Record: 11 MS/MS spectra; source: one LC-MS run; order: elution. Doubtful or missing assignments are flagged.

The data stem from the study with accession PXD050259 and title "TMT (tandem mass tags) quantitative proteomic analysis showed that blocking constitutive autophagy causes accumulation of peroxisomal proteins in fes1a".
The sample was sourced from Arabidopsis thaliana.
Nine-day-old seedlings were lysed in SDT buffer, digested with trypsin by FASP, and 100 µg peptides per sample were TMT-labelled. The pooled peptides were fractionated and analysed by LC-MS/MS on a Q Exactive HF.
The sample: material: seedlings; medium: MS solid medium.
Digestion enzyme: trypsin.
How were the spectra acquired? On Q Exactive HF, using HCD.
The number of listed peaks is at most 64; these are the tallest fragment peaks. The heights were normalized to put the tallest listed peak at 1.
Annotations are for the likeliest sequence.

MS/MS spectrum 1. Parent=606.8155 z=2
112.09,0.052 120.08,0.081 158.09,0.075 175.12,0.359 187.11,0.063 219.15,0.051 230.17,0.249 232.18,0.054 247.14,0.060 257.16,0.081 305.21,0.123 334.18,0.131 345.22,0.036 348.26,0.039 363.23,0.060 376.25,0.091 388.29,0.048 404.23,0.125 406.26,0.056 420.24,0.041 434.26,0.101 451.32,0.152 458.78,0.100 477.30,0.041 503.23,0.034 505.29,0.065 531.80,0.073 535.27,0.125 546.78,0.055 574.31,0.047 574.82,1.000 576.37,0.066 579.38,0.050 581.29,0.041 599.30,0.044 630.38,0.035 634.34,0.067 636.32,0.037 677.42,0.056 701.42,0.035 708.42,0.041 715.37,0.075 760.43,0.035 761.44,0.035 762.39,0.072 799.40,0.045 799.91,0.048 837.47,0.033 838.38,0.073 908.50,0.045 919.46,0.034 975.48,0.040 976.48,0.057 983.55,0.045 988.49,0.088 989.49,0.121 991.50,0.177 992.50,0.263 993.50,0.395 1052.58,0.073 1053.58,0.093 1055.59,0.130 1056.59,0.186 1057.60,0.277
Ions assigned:
Imm-R-NH3: 112.09
y1-NH3+: 158.09
y1+: 175.12
whole tag: 305.21
a1+: 406.26
b1+: 434.26
parent-CH4SO++: 574.82
b2+: 581.29
b3-CH4SO+: 630.38
b4-CH4SO+: 701.42
y7-CH4SO+: 715.37
Possible identities:
- [TMTpro]-EM[Oxidation]IAGSER, 0.90
Modifications: a TMTpro tag on the N-terminus and oxidation on M2 | Calculated monoisotopic mass: 1211.6141 Da | Precursor error: +2.0 ppm | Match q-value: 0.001 | Measured neutral mass: 1211.616 Da

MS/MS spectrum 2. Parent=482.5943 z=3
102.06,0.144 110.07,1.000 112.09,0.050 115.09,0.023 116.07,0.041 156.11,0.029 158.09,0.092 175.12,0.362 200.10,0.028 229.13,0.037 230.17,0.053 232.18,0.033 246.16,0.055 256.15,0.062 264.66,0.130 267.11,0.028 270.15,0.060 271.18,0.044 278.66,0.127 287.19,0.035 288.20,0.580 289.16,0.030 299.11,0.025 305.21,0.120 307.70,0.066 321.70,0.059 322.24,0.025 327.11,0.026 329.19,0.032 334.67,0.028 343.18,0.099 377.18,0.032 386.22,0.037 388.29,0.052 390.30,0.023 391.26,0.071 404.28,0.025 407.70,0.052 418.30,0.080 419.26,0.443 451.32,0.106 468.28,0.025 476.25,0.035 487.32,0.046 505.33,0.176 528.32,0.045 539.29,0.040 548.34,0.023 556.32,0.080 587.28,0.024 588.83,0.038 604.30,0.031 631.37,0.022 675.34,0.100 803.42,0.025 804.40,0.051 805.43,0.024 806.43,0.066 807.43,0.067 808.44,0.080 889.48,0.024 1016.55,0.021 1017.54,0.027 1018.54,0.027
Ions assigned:
Imm-E: 102.06
Imm-H: 110.07
Imm-R-NH3: 112.09
y1-NH3+: 158.09
y1+: 175.12
whole tag: 305.21
b3++: 321.70
y3+: 377.18
b4++: 386.22
a1+: 390.30
b1+: 418.30
y4+: 476.25
b2-H2O+: 487.32
b2+: 505.33
y5-NH3+: 587.28
y5+: 604.30
y6+: 675.34
Possible identities:
- [TMTpro]-ISHEAQVSDR, 0.99
Modifications: a TMTpro tag on the N-terminus | Calculated monoisotopic mass: 1444.7595 Da | Precursor error: +1.1 ppm | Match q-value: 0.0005 | Measured neutral mass: 1444.761 Da

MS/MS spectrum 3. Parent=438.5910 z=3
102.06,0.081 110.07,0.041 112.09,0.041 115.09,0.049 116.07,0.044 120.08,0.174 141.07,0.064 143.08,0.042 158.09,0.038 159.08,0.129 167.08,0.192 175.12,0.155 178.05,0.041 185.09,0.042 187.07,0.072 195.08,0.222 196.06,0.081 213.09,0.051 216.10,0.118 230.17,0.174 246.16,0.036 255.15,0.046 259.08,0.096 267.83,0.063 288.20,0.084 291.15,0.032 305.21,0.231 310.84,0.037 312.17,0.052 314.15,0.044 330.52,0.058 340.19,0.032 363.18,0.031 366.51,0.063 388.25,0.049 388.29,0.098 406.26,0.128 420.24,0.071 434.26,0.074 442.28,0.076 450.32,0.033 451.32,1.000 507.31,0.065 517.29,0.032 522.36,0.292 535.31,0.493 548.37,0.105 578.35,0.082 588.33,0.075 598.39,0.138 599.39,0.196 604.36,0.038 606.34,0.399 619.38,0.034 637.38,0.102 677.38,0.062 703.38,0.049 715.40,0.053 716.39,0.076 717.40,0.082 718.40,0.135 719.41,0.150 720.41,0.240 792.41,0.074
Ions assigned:
Imm-E: 102.06
whole tag: 305.21
b1+: 406.26
y1+: 451.32
a2+: 507.31
b2-H2O+: 517.29
y2+: 522.36
b2+: 535.31
a3+: 578.35
b3-H2O+: 588.33
b3+: 606.34
y3-H2O+: 619.38
y3+: 637.38
b4+: 677.38
b5+: 792.41
Possible identities:
- [TMTpro]-TEAADAK[TMTpro], 0.99
Modifications: a TMTpro tag on the N-terminus and a TMTpro tag on K7 | Calculated monoisotopic mass: 1312.7484 Da | Precursor error: +2.1 ppm | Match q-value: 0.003 | Measured neutral mass: 1312.751 Da

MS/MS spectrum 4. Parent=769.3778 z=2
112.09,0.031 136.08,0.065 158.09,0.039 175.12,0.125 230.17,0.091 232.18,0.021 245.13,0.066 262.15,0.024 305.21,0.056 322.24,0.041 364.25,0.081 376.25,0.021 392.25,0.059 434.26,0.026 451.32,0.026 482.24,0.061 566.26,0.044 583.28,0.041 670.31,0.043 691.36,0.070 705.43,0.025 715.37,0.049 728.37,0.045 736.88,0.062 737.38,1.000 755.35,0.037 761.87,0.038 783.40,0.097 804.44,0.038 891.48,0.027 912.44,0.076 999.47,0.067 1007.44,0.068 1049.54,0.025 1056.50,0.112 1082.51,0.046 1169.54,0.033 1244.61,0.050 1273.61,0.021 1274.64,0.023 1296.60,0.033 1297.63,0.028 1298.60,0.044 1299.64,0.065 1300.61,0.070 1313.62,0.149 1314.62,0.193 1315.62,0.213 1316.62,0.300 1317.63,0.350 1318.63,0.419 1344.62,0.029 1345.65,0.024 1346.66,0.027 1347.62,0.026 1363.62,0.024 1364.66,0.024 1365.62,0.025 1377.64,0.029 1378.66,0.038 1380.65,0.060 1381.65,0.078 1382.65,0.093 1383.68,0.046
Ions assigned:
Imm-R-NH3: 112.09
Imm-Y: 136.08
y1-NH3+: 158.09
y1+: 175.12
y2-NH3+: 245.13
y2+: 262.15
whole tag: 305.21
a1+: 364.25
b1+: 392.25
y4+: 482.24
y5-NH3+: 566.26
y5+: 583.28
y6+: 670.31
b4-CH4SO+: 691.36
parent-CH4SO++: 737.38
b4+: 755.35
y7+: 783.40
b5-CH4SO+: 804.44
y8+: 912.44
y9+: 999.47
b8-CH4SO+: 1049.54
y10-CH4SO+: 1082.51
b10-CH4SO+: 1299.64
Possible identities:
- [TMTpro]-SM[Oxidation]SELSTGYSR, 0.99
Modifications: a TMTpro tag on the N-terminus and oxidation on M2 | Calculated monoisotopic mass: 1536.7415 Da | Precursor error: -0.3 ppm | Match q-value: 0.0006 | Measured neutral mass: 1536.741 Da

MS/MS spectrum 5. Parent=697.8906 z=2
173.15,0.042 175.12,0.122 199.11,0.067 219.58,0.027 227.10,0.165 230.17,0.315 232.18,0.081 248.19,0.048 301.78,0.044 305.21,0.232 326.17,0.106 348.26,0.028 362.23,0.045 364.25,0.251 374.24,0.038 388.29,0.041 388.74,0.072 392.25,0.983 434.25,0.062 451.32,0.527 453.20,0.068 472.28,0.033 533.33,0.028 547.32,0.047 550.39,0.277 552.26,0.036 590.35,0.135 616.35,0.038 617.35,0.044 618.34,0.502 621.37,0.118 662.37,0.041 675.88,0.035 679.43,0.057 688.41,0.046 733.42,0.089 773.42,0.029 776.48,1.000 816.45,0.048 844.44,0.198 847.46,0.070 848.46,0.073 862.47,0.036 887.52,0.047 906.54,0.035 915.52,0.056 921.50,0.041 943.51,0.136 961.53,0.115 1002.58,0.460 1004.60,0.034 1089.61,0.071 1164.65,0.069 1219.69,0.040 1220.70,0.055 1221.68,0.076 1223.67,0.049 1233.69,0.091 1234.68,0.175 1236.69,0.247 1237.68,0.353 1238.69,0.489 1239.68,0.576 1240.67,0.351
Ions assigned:
y1+: 175.12
whole tag: 305.21
b1+: 434.25
b2+: 533.33
b3+: 662.37
y7+: 733.42
y8-H2O+: 844.44
y8+: 862.47
b6+: 921.50
y9-H2O+: 943.51
y9+: 961.53
Possible identities:
- [TMTpro]-EVETGTVTVR, 0.90
Modifications: a TMTpro tag on the N-terminus | Calculated monoisotopic mass: 1393.7737 Da | Precursor error: -5.1 ppm | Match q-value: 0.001 | Measured neutral mass: 1393.767 Da
Likely co-fragmented peptide: [TMTpro]-SPEPEVK[TMTpro], 2+, precursor 697.41. Ions: y1+ 451.32, y2+ 550.39, b3+ 618.34, y3+ 679.43, y4+ 776.48, y6+ 1002.58

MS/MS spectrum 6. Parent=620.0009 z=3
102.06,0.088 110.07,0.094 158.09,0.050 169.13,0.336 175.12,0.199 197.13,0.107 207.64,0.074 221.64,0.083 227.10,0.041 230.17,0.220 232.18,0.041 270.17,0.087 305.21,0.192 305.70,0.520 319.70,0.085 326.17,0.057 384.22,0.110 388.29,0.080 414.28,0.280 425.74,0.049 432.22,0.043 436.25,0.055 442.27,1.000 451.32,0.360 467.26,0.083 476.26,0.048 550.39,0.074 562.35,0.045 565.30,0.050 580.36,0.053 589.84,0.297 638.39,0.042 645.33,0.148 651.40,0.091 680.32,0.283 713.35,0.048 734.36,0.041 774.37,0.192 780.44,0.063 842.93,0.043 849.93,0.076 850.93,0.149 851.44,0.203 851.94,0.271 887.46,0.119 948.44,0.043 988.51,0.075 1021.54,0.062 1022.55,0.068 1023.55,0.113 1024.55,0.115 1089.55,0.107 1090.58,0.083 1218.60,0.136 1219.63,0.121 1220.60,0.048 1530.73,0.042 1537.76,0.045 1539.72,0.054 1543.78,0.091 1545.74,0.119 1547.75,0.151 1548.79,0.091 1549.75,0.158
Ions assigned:
Imm-E: 102.06
whole tag: 305.21
b1+: 436.25
y1+: 451.32
y2-H2O+: 562.35
b2+: 565.30
y2+: 580.36
y7++: 589.84
y3+: 651.40
b3+: 680.32
y4+: 780.44
b5-NH3+: 948.44
Possible identities:
- [TMTpro]-MEDERIEAEK[TMTpro], 0.99
Modifications: a TMTpro tag on the N-terminus and a TMTpro tag on K10 | Calculated monoisotopic mass: 1856.9799 Da | Precursor error: +0.5 ppm | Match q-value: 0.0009 | Measured neutral mass: 1856.981 Da
Likely co-fragmented peptide: [TMTpro]-HPVETTLENVQER, 3+, precursor 619.33. Ions: y1+ 175.12, y3+ 432.22, b3+ 638.39, y5+ 645.33, y6+ 774.37, y7+ 887.46, y8+ 988.51, y9+ 1089.55, y10+ 1218.60

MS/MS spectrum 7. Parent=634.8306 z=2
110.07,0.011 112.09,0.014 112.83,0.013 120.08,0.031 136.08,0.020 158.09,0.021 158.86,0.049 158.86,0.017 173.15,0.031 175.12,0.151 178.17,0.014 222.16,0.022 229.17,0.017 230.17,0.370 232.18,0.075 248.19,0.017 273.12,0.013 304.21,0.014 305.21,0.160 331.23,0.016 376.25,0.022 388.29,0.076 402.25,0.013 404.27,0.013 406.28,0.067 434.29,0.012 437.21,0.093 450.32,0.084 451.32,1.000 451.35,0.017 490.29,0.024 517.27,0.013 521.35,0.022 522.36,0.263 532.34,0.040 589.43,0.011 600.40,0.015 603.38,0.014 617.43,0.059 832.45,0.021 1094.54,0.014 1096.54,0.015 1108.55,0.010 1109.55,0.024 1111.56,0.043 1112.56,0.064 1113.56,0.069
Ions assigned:
Imm-R-NH3: 112.09
Imm-F: 120.08
y1-NH3+: 158.09
y1+: 175.12
y2-NH3+: 273.12
whole tag: 305.21
b1+: 376.25
y3+: 437.21
b2+: 490.29
b3+: 603.38
b5+: 832.45
b7+: 1094.54
Possible identities:
- [TMTpro]-ANLNDFDR, 0.90
Modifications: a TMTpro tag on the N-terminus | Calculated monoisotopic mass: 1267.6482 Da | Precursor error: -1.2 ppm | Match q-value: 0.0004 | Measured neutral mass: 1267.647 Da

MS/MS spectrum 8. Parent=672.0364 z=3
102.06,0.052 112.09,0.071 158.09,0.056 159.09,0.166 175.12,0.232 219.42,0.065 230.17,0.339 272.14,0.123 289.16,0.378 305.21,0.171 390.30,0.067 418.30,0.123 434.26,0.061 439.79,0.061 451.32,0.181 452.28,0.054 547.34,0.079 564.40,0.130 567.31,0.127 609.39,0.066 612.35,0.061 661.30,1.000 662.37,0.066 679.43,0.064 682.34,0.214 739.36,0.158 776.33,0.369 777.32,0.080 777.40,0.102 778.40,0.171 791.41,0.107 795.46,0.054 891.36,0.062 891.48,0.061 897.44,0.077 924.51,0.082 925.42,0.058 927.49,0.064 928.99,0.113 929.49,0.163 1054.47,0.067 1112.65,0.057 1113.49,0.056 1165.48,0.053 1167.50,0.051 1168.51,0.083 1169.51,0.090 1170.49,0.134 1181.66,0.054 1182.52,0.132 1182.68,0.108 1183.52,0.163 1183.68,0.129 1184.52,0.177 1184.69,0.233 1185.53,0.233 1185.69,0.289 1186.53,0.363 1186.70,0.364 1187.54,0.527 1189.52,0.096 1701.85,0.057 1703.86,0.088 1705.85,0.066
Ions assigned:
Imm-E: 102.06
Imm-R-NH3: 112.09
whole tag: 305.21
b1+: 434.26
y5++: 439.79
y1+: 451.32
b2+: 547.34
y3+: 609.39
y8++: 612.35
b4+: 791.41
Possible identities:
- [TMTpro]-EIEDETDRITGK[TMTpro], 0.90
Modifications: a TMTpro tag on the N-terminus and a TMTpro tag on K12 | Calculated monoisotopic mass: 2013.0875 Da | Precursor error: -0.1 ppm | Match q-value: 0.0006 | Measured neutral mass: 2013.087 Da
Likely co-fragmented peptide: [TMTpro]-FDDGWENR, 2+, precursor 671.82. Ions: y1+ 175.12, y2+ 289.16, b2+ 567.31, y5+ 661.30, b3+ 682.34, b4+ 739.36, y6+ 776.33, y7+ 891.36, b6+ 1054.47

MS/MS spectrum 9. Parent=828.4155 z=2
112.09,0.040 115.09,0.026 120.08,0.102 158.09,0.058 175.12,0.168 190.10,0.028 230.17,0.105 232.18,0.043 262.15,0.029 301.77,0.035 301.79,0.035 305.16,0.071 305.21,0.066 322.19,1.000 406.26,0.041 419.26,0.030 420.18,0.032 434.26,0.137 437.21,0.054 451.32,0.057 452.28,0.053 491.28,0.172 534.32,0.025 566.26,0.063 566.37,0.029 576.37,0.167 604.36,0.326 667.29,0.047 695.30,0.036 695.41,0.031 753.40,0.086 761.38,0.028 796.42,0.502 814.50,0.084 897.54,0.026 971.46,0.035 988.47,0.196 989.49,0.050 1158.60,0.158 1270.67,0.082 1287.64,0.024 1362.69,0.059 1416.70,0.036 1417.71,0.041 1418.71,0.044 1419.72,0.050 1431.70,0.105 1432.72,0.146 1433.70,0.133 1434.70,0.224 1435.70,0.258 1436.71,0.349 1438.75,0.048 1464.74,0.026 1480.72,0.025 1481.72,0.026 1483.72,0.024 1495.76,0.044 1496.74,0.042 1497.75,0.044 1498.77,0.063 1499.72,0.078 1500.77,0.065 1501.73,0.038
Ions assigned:
Imm-R-NH3: 112.09
Imm-F: 120.08
y1-NH3+: 158.09
y1+: 175.12
y2-NH3+: 305.16
whole tag: 305.21
y2+: 322.19
a1+: 406.26
y3-NH3+: 420.18
b1+: 434.26
y3+: 437.21
b2+: 491.28
y4+: 566.26
a3+: 576.37
b3+: 604.36
y5+: 695.30
parent-CH4SO++: 796.42
b5+: 814.50
y8-CH4SO+: 988.47
b10-CH4SO+: 1417.71
b10-CH4SO+ isotope: 1418.71
b10-CH4SO+ 2nd isotope: 1419.72
b10+: 1481.72
Possible identities:
- [TMTpro]-EGLPLM[Oxidation]EEDFR, 0.99
Modifications: a TMTpro tag on the N-terminus and oxidation on M6 | Calculated monoisotopic mass: 1654.8197 Da | Precursor error: -2.0 ppm | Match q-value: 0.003 | Measured neutral mass: 1654.816 Da

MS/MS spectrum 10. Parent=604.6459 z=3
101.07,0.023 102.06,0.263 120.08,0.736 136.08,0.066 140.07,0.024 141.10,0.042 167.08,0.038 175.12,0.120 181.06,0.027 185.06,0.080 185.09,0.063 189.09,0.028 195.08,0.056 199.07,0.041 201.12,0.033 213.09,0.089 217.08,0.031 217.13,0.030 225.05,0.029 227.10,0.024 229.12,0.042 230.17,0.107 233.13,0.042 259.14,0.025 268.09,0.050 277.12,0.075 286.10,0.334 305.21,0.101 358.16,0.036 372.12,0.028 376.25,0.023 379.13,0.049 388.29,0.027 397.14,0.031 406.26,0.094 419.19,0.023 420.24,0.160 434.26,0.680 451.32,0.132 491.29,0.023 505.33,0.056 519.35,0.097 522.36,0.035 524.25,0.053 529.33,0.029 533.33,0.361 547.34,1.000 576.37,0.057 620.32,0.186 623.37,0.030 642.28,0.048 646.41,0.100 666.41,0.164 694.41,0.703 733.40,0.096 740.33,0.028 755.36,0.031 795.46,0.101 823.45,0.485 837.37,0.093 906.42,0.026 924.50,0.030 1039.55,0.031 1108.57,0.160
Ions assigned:
Imm-E: 102.06
Imm-Y: 136.08
y1+: 175.12
whole tag: 305.21
a2+: 505.33
b2+: 533.33
b3+: 646.41
y8+: 906.42
Possible identities:
- [TMTpro]-IDIPYASSEDELR, 0.80
- something else, 0.20
Measured neutral mass: 1810.916 Da

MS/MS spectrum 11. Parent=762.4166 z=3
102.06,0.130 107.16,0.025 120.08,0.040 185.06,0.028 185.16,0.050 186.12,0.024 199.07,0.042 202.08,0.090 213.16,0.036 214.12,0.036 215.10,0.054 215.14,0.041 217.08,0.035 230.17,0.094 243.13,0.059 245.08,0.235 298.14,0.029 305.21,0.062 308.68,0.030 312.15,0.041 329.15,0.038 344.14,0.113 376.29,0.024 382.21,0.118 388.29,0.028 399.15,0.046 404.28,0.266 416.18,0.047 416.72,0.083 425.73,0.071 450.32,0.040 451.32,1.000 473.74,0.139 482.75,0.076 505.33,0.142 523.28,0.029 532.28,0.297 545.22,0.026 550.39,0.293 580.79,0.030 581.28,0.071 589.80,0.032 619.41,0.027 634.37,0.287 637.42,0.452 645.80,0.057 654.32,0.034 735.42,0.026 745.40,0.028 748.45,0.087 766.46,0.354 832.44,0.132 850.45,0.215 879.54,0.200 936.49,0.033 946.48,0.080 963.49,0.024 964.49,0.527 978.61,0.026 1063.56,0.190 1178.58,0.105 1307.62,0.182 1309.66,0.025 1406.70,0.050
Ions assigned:
Imm-E: 102.06
internal-VI-CO: 185.16
internal-NV-CO: 186.12
internal-ES-H2O: 199.07
internal-SN: 202.08
internal-VI: 213.16
internal-NV: 214.12
internal-VD: 215.10
internal-IE-CO: 215.14
internal-ES: 217.08
internal-IE: 243.13
internal-DE: 245.08
whole tag: 305.21
internal-NVD: 329.15
internal-VDE: 344.14
a1+: 376.29
b1+: 404.28
internal-SNVD: 416.18
y1+: 451.32
b2+: 505.33
y2+: 550.39
y3-H2O+: 619.41
b3+: 634.37
y3+: 637.42
b4-H2O+: 745.40
y4-H2O+: 748.45
y4+: 766.46
b5-H2O+: 832.44
b5+: 850.45
y5+: 879.54
a6+: 936.49
b6-H2O+: 946.48
b6+: 964.49
y6+: 978.61
b7+: 1063.56
b8+: 1178.58
b9+: 1307.62
b10+: 1406.70
Possible identities:
- [TMTpro]-VTEESNVDEVIESVK[TMTpro], 0.99
Modifications: a TMTpro tag on the N-terminus and a TMTpro tag on K15 | Calculated monoisotopic mass: 2284.2295 Da | Precursor error: -0.7 ppm | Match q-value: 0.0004 | Measured neutral mass: 2284.228 Da